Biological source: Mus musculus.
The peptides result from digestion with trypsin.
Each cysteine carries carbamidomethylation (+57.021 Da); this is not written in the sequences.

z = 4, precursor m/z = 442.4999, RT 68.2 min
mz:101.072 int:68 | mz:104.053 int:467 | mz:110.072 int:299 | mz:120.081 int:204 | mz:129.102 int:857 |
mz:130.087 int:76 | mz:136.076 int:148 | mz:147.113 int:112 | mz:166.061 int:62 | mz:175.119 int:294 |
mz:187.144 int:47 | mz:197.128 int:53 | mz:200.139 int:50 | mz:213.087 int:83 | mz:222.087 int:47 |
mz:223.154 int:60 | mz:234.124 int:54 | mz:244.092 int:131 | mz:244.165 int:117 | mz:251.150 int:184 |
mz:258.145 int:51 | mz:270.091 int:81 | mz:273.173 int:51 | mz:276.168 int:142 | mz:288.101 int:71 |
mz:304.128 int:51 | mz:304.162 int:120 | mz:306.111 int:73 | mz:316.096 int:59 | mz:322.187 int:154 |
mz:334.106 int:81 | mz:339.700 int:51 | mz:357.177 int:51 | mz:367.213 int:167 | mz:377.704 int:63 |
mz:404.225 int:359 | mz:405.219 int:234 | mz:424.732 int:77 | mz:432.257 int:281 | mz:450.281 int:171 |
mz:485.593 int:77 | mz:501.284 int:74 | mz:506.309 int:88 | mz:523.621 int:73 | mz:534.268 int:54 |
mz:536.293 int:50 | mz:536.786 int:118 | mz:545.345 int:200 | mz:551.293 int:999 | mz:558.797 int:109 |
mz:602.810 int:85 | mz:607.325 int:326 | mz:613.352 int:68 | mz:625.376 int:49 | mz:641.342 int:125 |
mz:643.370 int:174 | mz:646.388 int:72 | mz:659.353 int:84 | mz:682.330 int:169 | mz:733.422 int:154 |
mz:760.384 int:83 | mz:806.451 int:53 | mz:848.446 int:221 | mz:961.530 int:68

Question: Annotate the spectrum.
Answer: 175.119 (y1), 304.162 (y2), 432.257 (y3), 545.345 (y4), 273.173 (y4²⁺), 646.388 (y5), 733.422 (y6), 367.213 (y6²⁺), 848.446 (y7), 961.530 (y8), 602.810 (y10²⁺), 659.353 (y11²⁺), 485.593 (y12³⁺), 200.139 (b2), 450.281 (b4), 339.700 (b6²⁺), 806.451 (b7), 536.293 (y9-H2O²⁺), 536.786 (y9-NH3²⁺), 357.177 (internal IDQ), 101.072 (imm. Q), 110.072 (imm. H)

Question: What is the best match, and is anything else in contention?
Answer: AKLHIDQIDSTLKER
Probability correct: 0.99